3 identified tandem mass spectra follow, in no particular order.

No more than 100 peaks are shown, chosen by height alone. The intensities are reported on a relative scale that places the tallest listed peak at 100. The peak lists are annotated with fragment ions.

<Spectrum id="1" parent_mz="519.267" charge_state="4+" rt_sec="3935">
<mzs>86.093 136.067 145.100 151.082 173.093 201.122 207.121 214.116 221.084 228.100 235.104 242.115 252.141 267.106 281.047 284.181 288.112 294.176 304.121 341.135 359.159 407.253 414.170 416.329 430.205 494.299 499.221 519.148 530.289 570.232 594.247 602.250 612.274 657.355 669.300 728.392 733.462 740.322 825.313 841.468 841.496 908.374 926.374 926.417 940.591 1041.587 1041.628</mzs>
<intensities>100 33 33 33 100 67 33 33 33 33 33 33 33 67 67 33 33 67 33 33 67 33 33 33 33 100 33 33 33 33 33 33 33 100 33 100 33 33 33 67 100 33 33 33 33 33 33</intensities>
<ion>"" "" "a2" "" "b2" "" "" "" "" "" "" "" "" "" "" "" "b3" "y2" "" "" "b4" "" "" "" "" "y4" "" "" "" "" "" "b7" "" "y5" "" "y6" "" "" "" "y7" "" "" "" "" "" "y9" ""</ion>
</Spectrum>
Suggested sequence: TADAAGDGTTTATVLAYSIFK 90%
Calculated mass: 2073.0266 Da
Share of listed intensity explained: 34%
Protein: Chaperonin GroEL (groEL, P42383)
Protein positions: 80-100

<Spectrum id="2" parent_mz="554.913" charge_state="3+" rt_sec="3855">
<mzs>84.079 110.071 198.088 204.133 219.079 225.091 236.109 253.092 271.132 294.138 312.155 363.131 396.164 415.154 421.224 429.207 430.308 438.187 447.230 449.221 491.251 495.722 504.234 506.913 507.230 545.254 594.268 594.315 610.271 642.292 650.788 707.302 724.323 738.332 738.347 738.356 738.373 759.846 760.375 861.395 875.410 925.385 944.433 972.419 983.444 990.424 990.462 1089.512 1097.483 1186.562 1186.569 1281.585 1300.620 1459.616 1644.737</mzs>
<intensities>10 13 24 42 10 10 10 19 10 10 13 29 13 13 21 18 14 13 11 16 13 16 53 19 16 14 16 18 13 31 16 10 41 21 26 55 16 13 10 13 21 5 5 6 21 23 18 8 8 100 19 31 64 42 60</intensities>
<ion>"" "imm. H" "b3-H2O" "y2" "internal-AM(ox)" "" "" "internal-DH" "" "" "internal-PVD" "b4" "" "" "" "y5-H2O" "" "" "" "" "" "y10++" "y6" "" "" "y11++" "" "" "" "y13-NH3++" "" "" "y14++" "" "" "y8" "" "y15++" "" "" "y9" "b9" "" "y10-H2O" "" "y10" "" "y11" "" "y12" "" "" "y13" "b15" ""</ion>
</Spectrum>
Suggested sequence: GSAM(ox)NPVDHPHGGGEGK 99%
Calculated mass: 1661.7216 Da
Share of listed intensity explained: 56%
Protein: Large ribosomal subunit protein uL2 (rplB, P56030)
Protein positions: 223-239

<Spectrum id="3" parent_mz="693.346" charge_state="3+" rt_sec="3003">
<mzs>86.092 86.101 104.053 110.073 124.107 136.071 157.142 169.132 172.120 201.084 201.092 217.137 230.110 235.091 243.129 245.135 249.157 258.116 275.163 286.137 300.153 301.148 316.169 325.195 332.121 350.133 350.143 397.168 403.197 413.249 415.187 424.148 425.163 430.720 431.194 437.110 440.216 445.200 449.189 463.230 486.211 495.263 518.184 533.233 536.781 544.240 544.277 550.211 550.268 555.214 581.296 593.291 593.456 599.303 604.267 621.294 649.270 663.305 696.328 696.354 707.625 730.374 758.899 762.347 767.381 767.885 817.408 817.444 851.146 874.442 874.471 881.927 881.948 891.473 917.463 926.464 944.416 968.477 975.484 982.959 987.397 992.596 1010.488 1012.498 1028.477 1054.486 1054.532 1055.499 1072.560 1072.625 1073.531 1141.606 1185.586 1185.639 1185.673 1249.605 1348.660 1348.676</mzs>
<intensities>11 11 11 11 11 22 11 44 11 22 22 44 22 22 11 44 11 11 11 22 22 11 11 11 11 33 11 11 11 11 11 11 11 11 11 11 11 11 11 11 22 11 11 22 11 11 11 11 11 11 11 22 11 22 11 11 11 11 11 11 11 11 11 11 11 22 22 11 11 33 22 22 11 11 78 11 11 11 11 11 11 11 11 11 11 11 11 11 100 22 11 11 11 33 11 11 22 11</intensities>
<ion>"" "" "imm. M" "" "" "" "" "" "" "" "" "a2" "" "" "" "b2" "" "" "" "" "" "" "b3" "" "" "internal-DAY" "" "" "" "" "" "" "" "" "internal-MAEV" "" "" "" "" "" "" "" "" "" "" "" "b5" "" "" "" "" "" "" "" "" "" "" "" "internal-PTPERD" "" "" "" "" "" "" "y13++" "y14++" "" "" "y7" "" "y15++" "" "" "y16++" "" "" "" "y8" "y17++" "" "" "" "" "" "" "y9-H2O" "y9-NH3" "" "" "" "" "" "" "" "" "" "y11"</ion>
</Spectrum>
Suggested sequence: LMAEVDAYIPTPERDTEK 90%
Calculated mass: 2077.0038 Da
Share of listed intensity explained: 26%
Protein: Elongation factor Tu (tuf, P56003)
Protein positions: 197-214

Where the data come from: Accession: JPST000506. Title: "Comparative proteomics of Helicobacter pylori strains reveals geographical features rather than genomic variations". The enzyme used for digestion was trypsin.